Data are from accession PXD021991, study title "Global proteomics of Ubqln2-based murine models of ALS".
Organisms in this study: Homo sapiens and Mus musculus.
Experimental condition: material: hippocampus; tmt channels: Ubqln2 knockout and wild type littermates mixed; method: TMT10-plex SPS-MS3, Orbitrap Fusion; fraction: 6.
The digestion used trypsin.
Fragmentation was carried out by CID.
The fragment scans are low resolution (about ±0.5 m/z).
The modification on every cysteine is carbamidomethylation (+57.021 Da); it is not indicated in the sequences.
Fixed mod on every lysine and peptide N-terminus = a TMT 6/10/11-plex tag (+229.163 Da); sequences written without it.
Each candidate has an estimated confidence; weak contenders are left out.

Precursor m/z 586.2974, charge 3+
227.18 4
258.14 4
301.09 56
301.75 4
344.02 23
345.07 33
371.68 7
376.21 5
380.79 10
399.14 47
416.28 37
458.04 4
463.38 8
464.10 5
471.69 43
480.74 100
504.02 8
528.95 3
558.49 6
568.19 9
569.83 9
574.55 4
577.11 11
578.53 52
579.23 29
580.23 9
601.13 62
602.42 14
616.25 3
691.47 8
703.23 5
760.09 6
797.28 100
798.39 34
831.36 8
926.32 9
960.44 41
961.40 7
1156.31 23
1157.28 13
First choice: GGGGTGSGAEPVPGASNR - 99%
Modified residues: only the fixed ones
Formula: C68[13C]4H118N23[15N]O27
Calculated mass: 1755.8703 Da
Error: +0.1 ppm
Share of listed intensity explained: 83%
Cleavages seen: 10 of 17
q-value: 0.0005
Protein's organism: Mus musculus
Matched peaks:
376.21  y3
504.02  y5
601.13  y6
301.09  y6++
797.28  y8
399.14  y8++
926.32  y9
464.10  y9++
344.02  b2
458.04  b4
616.25  b6
703.23  b7
760.09  b8
380.79  b8++
831.36  b9
416.28  b9++
960.44  b10
480.74  b10++
1156.31  b12
578.53  b12++
691.47  b15++
471.69  b10-H2O++
569.83  b12-H2O++
798.39  y8 isotope
961.40  b10 isotope
1157.28  b12 isotope